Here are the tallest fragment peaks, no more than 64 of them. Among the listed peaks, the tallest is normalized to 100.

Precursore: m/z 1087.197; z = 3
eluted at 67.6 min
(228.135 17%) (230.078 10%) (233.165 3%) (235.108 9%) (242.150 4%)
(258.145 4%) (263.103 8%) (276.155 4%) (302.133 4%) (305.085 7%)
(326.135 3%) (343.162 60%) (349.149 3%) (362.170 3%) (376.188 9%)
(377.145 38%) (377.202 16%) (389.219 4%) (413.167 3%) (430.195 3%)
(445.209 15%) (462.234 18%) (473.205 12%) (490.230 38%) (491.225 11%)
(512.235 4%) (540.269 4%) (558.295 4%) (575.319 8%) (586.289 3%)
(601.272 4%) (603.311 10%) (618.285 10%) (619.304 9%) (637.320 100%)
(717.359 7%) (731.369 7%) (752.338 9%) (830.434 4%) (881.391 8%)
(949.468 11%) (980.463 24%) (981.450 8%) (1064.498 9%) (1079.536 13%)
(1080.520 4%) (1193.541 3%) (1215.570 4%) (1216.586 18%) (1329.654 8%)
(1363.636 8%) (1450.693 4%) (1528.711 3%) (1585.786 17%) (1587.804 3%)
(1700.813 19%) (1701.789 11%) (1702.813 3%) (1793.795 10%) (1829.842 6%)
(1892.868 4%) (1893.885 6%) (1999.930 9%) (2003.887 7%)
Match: INDFIQVSDVEGLEN[Deamidated]GAQLHVVEDPYTEK (99%)
Calculated monoisotopic mass: 3258.5568 Da
Intensity explained: 77%
Backbone bonds with an ion: 20 of 28
Species: Sordaria macrospora
Explained peaks:
637.32  y5
343.16  b3
490.23  b4
377.15  int(NDF)
980.46  y8
1700.81  y15
462.23  a4
1216.59  y10
228.14  b2
1585.79  y14
377.20  y3
1079.54  y9
473.21  b4-NH3
230.08  int(ND)
603.31  b5
619.30  y5-H2O
235.11  int(DF-CO)
752.34  y6
1999.93  y18
376.19  int(DFI)
881.39  y7
575.32  a5
263.10  int(DF)
1329.65  y11
731.37  b6
1829.84  y16
242.15  int(IQ)
302.13  int(VSD)
540.27  y4
276.16  y2
1215.57  y22^2
258.15  y2-H2O
1450.69  y26-NH3^2
830.43  b7
389.22  int(FIQ)
326.14  b3-NH3
362.17  int(PYT)
430.20  int(QVSD)
586.29  b5-NH3

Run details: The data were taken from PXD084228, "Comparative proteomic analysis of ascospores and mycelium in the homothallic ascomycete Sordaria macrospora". This sample is of Sordaria macrospora origin. Conditions of this sample: genotype: wild type; medium: SWG medium. Proteins were subjected to digestion with trypsin. Spectra from Q Exactive HF, fragmentation method HCD.